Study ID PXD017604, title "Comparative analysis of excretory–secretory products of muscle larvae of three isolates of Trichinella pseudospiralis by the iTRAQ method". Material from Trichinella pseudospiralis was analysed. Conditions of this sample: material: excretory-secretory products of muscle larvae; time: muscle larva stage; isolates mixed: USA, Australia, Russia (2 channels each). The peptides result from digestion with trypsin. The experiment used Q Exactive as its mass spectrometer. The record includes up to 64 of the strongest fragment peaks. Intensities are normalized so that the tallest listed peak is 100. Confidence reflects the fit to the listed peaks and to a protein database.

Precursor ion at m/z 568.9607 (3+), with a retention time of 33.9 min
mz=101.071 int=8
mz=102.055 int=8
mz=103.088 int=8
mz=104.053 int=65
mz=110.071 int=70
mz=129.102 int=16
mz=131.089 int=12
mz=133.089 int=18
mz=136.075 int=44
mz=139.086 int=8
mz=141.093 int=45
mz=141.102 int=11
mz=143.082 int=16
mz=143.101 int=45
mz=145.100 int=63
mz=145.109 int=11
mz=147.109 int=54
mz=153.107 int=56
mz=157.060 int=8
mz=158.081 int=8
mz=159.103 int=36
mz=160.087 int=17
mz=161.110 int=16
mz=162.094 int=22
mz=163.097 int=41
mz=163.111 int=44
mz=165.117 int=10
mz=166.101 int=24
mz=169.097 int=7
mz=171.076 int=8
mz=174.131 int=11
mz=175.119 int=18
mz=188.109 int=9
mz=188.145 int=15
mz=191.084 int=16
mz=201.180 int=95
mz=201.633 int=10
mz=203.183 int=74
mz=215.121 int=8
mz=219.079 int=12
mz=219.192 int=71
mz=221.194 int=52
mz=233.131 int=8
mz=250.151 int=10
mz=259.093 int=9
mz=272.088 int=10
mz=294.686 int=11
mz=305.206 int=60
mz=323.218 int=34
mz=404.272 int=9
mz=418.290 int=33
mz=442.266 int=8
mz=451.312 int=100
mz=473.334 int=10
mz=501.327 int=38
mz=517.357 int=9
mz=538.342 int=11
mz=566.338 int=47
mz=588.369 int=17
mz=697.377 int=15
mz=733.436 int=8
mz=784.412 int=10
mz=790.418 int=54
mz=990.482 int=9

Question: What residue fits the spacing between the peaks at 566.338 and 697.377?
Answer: Taking the difference yields 131.039, in agreement with methionine (M), residue mass 131.040.

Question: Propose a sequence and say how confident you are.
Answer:
1. [iTRAQ8plex]-PVSSDMSMDK[iTRAQ8plex] (prob. 0.99)

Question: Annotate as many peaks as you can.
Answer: 104.053 Imm-M | 305.206 cleaved tag | 451.312 y1 | 473.334 a2 | 501.327 b2 | 566.338 y2 | 697.377 y3 | 784.412 y4 | 790.418 b5 | 990.482 b7-H2O

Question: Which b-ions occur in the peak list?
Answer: b2 and b5.

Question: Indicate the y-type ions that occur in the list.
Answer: y1, y2, y3 and y4.